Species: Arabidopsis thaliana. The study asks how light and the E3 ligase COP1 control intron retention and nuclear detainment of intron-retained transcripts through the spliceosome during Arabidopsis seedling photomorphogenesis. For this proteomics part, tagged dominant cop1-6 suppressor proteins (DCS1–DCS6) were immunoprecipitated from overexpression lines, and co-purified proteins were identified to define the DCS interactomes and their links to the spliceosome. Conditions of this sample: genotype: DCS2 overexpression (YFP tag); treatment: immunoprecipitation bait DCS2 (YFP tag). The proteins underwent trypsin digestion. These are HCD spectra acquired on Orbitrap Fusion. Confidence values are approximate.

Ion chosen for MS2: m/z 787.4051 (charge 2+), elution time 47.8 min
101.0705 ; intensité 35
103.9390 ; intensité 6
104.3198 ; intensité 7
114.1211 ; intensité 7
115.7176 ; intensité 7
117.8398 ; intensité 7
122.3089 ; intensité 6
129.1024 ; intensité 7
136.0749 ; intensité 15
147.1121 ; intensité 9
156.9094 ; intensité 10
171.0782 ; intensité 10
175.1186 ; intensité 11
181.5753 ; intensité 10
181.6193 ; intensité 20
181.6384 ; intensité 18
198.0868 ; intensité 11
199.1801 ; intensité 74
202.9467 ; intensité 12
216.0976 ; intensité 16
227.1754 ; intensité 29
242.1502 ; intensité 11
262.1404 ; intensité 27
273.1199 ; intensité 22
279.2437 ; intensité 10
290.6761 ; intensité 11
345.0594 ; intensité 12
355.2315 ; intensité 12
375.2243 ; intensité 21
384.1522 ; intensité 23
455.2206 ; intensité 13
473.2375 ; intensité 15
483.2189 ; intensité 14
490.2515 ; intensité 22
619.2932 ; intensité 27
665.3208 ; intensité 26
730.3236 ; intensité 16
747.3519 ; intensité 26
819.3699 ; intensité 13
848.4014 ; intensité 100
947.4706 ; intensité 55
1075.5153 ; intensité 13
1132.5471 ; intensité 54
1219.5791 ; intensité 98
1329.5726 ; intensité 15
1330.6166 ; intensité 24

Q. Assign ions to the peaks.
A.
101.0705	Imm-Q
129.1024	y(1)-H2O
147.1121	y(1)
198.0868	int QS-H2O
199.1801	a(2)
216.0976	int QS
227.1754	b(2)
242.1502	int LQ
262.1404	y(2)
273.1199	int QSG
355.2315	b(3)
375.2243	y(3)
490.2515	y(4)
619.2932	y(5)
665.3208	y(12)-H2O++
730.3236	y(6)-NH3
747.3519	y(6)
848.4014	y(7)
947.4706	y(8)
1075.5153	y(9)
1132.5471	y(10)
1219.5791	y(11)
1330.6166	y(12)-NH3

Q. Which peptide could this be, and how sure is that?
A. LLQSGQVTQEDIDK (0.99)

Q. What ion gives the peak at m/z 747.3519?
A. Identity of m/z 747.3519: y(6) - the last 6 residues (QEDIDK), charge 1+.

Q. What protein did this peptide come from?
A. 2-oxoglutarate dehydrogenase, mitochondrial (AT9943_LOCUS23167, A0A7G2FPY4), residues 536 to 549; the same sequence is also encoded elsewhere (other genes: 5).